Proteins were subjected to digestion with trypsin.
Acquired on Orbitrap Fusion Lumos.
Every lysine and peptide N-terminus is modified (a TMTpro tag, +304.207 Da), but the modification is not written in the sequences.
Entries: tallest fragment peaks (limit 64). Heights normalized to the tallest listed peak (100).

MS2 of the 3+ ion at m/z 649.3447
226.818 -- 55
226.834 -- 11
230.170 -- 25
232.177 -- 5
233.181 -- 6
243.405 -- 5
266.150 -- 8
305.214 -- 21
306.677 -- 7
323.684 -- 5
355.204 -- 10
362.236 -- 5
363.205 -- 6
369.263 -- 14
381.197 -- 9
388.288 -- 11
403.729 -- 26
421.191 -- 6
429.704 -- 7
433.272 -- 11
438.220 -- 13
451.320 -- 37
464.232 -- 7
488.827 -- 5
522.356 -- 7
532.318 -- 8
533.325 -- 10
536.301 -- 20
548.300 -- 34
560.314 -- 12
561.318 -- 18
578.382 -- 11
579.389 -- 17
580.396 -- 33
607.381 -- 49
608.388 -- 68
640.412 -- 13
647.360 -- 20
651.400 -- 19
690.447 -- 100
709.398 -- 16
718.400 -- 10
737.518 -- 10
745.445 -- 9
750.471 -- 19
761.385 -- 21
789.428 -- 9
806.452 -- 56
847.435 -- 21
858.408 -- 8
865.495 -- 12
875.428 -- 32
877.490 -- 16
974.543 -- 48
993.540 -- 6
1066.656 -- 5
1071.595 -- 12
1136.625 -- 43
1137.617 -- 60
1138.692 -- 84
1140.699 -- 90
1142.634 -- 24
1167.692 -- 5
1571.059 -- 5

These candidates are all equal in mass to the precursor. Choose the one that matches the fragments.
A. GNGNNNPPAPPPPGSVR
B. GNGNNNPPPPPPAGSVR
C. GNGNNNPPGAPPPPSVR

A: GNGNNNPPAPPPPGSVR. Match counts for b and y ions: 12 for A, 7 for B and 7 for C.

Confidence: 99%
Peak labels: 306.68 is y6++, 709.40 is y7, 355.20 is y7++, 806.45 is y8, 403.73 is y8++, 877.49 is y9, 974.54 is y10, 1071.60 is y11, 536.30 is y11++, 362.24 is b1, 761.39 is b5, 875.43 is b6, 789.43 is y8-NH3, 858.41 is b6-NH3, 847.44 is a6, 266.15 is int PPA, 363.21 is int PPAP, 305.21 is tag ion